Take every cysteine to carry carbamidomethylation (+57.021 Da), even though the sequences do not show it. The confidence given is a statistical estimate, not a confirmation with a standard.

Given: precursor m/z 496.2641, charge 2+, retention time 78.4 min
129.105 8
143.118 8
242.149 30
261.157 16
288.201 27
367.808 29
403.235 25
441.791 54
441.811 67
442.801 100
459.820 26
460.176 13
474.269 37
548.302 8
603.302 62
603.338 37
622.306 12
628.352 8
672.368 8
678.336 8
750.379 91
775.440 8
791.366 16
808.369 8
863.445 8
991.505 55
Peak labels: 750.379: y6, 603.302: y5, 474.269: y4, 242.149: b3, 288.201: y2, 403.235: y3, 863.445: y7
Peptide matches:
  AGLFEADLR [very high]
PTMs: none; Calculated mass: 990.5134 Da; Share of listed intensity explained: 36%; Bond coverage: 6 of 8; Protein match: Phospholipase DDHD1 (D915_005540, A0A4E0RY31); Position in protein: 64-72; Precursor neutral mass: 990.514 Da; Order taken from the database: A1-G2, L8-R9

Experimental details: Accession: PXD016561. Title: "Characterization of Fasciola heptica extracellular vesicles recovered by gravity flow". The specimen is from Fasciola hepatica. Conditions of this sample: material: extracellular vesicles from excretory-secretory products; time: adult stage, 5 h culture; extract: gravity flow dialysis isolation. Digestion enzyme: trypsin.